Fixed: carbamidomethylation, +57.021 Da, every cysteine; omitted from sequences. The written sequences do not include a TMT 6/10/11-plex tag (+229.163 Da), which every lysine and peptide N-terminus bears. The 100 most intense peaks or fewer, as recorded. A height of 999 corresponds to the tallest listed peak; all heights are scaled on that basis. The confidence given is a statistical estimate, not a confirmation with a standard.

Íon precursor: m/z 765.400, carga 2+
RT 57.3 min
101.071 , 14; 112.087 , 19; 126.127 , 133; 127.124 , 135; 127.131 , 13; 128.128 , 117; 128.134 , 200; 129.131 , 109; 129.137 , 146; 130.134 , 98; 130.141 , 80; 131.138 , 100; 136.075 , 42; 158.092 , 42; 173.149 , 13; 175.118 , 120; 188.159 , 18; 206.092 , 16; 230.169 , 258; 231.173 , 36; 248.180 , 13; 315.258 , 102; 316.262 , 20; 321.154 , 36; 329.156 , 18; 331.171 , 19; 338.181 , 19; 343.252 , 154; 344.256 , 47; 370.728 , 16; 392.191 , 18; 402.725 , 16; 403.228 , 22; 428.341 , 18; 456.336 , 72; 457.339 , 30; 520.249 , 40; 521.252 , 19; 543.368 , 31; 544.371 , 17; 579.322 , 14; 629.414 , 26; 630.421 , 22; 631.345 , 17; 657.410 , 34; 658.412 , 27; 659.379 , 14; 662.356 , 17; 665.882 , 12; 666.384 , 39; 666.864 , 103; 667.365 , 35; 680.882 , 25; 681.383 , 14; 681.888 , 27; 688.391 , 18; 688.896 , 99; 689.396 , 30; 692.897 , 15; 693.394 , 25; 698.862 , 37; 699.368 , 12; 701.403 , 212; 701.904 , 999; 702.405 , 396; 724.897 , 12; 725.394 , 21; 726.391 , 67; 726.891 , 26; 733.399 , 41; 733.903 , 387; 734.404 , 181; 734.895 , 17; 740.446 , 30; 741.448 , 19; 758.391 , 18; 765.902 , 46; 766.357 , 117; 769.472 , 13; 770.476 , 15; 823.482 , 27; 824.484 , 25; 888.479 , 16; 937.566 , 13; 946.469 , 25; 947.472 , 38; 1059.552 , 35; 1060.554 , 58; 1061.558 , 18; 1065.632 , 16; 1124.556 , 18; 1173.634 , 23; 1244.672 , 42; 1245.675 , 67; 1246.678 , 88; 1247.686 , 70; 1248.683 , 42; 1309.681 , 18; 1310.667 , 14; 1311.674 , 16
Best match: LLSNM[Oxidation]M[Oxidation]LQYR (prob. 0.99)
Molecular formula: C63[13C]4H113N16[15N]O19S2
Calculated mass: 1528.7945 Da
Cleavages seen: 7 of 9
Protein match: Proteasome subunit beta type-8 (Psmb8, P28063)
Protein positions: 154-163
Residues the ladder does not order: L7-Q8
Matched peaks:
101.071: imm Q
112.087: imm R-NH3
126.127: reporter ion
127.124: reporter ion
127.131: reporter ion
128.128: reporter ion
128.134: reporter ion
129.131: reporter ion
129.137: reporter ion
130.134: reporter ion
130.141: reporter ion
131.138: reporter ion
136.075: imm Y
158.092: y1-NH3
175.118: y1
230.169: whole tag
231.173: whole tag iso1
315.258: a1
316.262: a1 iso1
321.154: y2-NH3
338.181: y2
343.252: b1
344.256: b1 iso1
428.341: a2
456.336: b2
457.339: b2 iso1
543.368: b3
544.371: b3 iso1
579.322: y4
629.414: a4
630.421: a4 iso1
657.410: b4
658.412: b4 iso1
662.356: y5-CH4SO
733.399: precursor-CH4SO 2+
740.446: b5-CH4SO
741.448: b5-CH4SO iso1

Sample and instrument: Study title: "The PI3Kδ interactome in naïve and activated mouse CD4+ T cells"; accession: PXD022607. Material from Mus musculus was analysed. Experimental condition: material: CD4+ T cell blasts; extract: streptavidin affinity purification; mixed: p110δ-AviTag vs control pull-down, unstimulated vs TCR-stimulated. The peptides result from digestion with trypsin. Precursors were fragmented using HCD; instrument: Q Exactive Plus.